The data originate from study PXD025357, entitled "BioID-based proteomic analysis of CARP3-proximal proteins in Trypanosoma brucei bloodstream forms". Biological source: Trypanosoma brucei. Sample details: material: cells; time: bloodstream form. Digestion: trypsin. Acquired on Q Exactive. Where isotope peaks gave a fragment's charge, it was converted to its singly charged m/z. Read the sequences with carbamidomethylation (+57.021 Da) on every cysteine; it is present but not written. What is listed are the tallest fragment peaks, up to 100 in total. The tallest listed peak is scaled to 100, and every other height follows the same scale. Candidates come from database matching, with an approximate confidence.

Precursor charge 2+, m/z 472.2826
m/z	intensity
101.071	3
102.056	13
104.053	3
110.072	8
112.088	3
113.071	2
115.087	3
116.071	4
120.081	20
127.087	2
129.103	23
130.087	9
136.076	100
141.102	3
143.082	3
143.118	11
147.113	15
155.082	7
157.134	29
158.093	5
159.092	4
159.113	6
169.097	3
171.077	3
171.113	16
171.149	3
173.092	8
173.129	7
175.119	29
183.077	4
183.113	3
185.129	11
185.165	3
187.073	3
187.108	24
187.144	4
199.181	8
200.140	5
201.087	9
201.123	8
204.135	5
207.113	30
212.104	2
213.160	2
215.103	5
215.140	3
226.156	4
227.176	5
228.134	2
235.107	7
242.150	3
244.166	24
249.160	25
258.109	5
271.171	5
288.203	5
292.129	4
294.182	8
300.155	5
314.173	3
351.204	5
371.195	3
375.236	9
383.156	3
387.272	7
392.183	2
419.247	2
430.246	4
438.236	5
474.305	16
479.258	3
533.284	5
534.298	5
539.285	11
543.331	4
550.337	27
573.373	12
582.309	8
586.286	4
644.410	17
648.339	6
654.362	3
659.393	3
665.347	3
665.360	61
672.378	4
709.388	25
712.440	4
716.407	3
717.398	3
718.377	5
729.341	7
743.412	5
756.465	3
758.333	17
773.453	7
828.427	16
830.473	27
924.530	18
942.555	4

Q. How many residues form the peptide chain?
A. It has 9 residues.

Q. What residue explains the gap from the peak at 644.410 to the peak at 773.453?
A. The residue mass of glutamate (E) is 129.043, which matches the gap of 129.043.

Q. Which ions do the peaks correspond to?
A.
m/z 175.12: y1
m/z 830.47: y8
m/z 644.41: y6
m/z 171.11: b2
m/z 474.31: y4
m/z 102.06: immonium E
m/z 573.37: y5
m/z 143.12: a2
m/z 375.24: y3
m/z 773.45: y7
m/z 288.20: y2
m/z 300.16: b3
m/z 158.09: y1-NH3
m/z 112.09: immonium R-NH3
m/z 371.20: b4

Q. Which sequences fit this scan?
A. {"LGEAVVSLR": "firm, 99%"}

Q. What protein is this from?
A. C2 domain-containing protein (Tb11.01.2730, Q383I3), residues 1766 to 1774.

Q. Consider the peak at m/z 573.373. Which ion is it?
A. m/z 573.373: y5, the last 5 residues (VVSLR), charge 1+.